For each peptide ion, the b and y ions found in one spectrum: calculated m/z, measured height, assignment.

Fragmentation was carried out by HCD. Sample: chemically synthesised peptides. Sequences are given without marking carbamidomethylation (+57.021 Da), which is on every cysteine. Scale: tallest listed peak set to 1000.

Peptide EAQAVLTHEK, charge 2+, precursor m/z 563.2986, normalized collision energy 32
    147.11=80 <y1>
    201.09=100 <b2>
    276.16=110 <y2>
    314.18=20 <y5++>
    329.15=250 <b3>
    363.71=30 <y6++>
    399.23=20 <y7++>
    400.18=180 <b4>
    413.21=310 <y3>
    463.26=100 <y8++>
    498.78=90 <y9++>
    499.25=90 <b5>
    514.26=500 <y4>
    627.35=1000 <y5>
    726.41=700 <y6>
    797.45=880 <y7>
    850.44=10 <b8>
    925.51=180 <y8>
    979.48=20 <b9>
    996.55=20 <y9>

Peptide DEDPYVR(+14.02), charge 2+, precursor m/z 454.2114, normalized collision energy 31
    189.13=120 <y1>
    245.08=300 <b2>
    274.66=210 <y4++>
    288.20=70 <y2>
    332.18=20 <y5++>
    360.10=60 <b3>
    451.27=130 <y3>
    548.32=1000 <y4>
    663.35=240 <y5>

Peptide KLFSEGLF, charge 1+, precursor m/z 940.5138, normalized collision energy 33
    166.09=100 <y1>
    242.19=130 <b2>
    279.17=100 <y2>
    336.19=80 <y3>
    389.25=490 <b3>
    465.23=40 <y4>
    476.29=230 <b4>
    552.27=50 <y5>
    605.33=470 <b5>
    662.35=400 <b6>
    699.33=120 <y6>
    775.43=1000 <b7>

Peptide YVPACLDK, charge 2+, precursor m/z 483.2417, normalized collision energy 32
    147.11=60 <y1>
    262.14=70 <y2>
    263.14=120 <b2>
    352.18=660 <y6++>
    375.22=70 <y3>
    535.25=230 <y4>
    606.29=270 <y5>
    703.34=1000 <y6>
    704.34=180 <b6>
    802.41=10 <y7>

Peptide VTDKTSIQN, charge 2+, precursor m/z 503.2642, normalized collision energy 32
    133.06=1000 <y1>
    201.12=570 <b2>
    261.12=110 <y2>
    444.25=160 <b4>
    545.29=230 <b5>
    632.33=360 <b6>
    745.41=420 <b7>
    805.41=240 <y7>
    906.45=360 <y8>

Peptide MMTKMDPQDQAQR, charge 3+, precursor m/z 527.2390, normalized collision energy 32
    175.12=170 <y1>
    263.09=230 <b2>
    303.18=160 <y2>
    309.15=20 <y5++>
    374.21=340 <y3>
    421.71=370 <y7++>
    492.23=110 <b4>
    502.27=580 <y4>
    539.72=30 <b9++>
    608.79=210 <y10++>
    617.30=910 <y5>
    623.27=20 <b5>
    659.31=480 <y11++>
    724.83=280 <y12++>
    738.30=340 <b6>
    745.36=180 <y6>
    842.41=1000 <y7>
    957.44=330 <y8>
    1088.48=330 <y9>

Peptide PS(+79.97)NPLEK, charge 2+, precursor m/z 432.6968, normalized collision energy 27
    147.11=910 <y1>
    243.65=30 <y4++>
    265.06=320 <b2>
    276.16=600 <y2>
    379.10=280 <b3>
    389.24=120 <y3>
    476.15=230 <b4>
    486.29=1000 <y4>
    589.24=180 <b5>
    600.34=500 <y5>
    718.28=90 <b6>
    767.33=590 <y6>

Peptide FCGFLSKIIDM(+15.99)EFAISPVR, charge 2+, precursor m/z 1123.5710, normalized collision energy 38
    175.12=170 <y1>
    308.11=380 <b2>
    365.13=1000 <b3>
    371.24=100 <y3>
    458.27=200 <y4>
    512.20=130 <b4>
    571.36=90 <y5>
    625.28=60 <b5>
    642.39=70 <y6>
    789.46=200 <y7>
    840.41=60 <b7>
    918.50=120 <y8>
    953.49=60 <b8>
    1065.54=50 <y9>
    1180.57=80 <y10>
    1293.65=130 <y11>

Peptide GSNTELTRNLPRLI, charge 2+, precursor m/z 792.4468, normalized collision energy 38
    132.10=69 <y1>
    145.06=172 <b2>
    245.19=138 <y2>
    259.10=172 <b3>
    360.15=310 <b4>
    489.19=103 <b5>
    491.81=207 <y8++>
    498.34=1000 <y4>
    548.35=414 <y9++>
    611.42=448 <y5>
    612.87=138 <y10++>
    670.36=931 <b12++>
    720.42=103 <y12++>
    725.47=621 <y6>
    726.90=414 <b13++>
    859.43=207 <b8>
    973.47=448 <b9>
    1086.55=655 <b10>

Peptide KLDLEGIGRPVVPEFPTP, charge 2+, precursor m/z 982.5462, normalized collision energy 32
    116.07=427 <y1>
    217.12=191 <y2>
    242.19=118 <b2>
    314.17=1000 <y3>
    357.21=221 <b3>
    461.24=338 <y4>
    470.30=59 <b4>
    599.34=132 <b5>
    639.38=235 <b12++>
    656.36=74 <b6>
    687.33=323 <y6>
    687.91=118 <b13++>
    752.43=323 <b14++>
    769.45=132 <b7>
    825.96=544 <b15++>
    826.47=676 <b8>
    874.49=162 <b16++>
    925.01=338 <b17++>
    982.57=603 <b9>
    1138.63=44 <y10>
    1178.69=103 <b11>
    1195.65=177 <y11>
    1277.76=574 <b12>
    1365.75=118 <y13>
    1503.85=147 <b14>
    1650.92=132 <b15>